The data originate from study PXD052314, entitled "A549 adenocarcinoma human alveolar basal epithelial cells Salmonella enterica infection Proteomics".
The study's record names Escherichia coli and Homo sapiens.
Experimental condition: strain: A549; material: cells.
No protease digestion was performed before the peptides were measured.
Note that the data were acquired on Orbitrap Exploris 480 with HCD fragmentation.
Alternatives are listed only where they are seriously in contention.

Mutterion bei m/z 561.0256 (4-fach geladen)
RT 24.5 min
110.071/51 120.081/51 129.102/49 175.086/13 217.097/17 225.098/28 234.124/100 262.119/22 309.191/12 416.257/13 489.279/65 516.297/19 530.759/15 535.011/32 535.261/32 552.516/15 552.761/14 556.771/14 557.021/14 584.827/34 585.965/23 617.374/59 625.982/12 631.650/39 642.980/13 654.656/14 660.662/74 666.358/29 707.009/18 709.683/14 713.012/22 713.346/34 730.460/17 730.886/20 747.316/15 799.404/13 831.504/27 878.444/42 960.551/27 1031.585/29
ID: NFSHGTHEYHAETIKNVRT
Estimated probability: 0.99
Modified residues: none; Elemental formula: C97H145N31O31; Monoisotopic mass: 2240.0723 Da; Explained intensity: 74%; Bond coverage: 14 of 18; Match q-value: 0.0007; Protein match: Pyruvate kinase PKM (PKM, P14618); Location: 75-93; Protein's organism: Homo sapiens; Observed mass: 2240.073 Da
Labelled peaks: 234.124 a2, 660.662 y17^3, 489.279 y4, 617.374 y5, 120.081 immonium F, 110.071 immonium H, 878.444 y15^2, 631.650 y16^3, 584.827 y10^2, 1031.585 y9, 666.358 y11^2, 225.098 int. SH, 960.551 y8, 831.504 y7, 585.965 y15^3, 262.119 b2, 730.886 y12^2, 516.297 y9^2, 730.460 y6, 747.316 b13-18^2, 557.021 precursor-17^4 13C, 556.771 precursor-17^4, 709.683 y18^3, 416.257 y7^2, 799.404 y13^2, 309.191 y5^2